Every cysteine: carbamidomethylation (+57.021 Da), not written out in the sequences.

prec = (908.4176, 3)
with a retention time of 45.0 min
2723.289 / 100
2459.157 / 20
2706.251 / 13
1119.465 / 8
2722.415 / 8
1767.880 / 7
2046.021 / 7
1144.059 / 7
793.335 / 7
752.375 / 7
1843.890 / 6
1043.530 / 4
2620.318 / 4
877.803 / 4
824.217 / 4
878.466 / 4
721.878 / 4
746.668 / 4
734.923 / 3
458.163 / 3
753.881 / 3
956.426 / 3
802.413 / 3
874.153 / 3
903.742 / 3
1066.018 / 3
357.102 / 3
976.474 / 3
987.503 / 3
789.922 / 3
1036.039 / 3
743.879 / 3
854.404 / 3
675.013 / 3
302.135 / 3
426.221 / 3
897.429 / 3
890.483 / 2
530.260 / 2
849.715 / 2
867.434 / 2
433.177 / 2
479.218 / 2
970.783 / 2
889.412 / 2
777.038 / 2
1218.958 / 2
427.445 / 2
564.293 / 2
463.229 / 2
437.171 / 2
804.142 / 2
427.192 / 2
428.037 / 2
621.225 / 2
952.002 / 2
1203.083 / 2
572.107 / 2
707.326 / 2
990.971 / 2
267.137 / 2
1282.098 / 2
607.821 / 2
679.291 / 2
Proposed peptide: YTGDSDLQLERINVYYNEASCGR 0.90
Theoretical neutral mass: 2722.2293 Da
Mass error: +0.6 ppm
Share of listed intensity explained: 19%
Bonds covered: 7 of 22
Measured neutral mass: 2722.231 Da
Annotation: 437.171 is b4, 621.225 is b6-H2O, 679.291 is y6, 793.335 is y7, 1119.465 is y9, 1144.059 is y19²⁺, 1767.880 is b15, 1843.890 is y15, 2459.157 is y21

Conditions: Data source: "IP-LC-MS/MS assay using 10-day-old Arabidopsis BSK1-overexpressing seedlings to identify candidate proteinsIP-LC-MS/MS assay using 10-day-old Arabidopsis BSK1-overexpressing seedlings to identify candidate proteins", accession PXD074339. organism=Arabidopsis thaliana. The sample: material: seedlings; time: 10 days; extract: anti-GFP immunoprecipitation. Proteolytic enzyme: trypsin. How were the spectra acquired? On timsTOF Pro, using CID.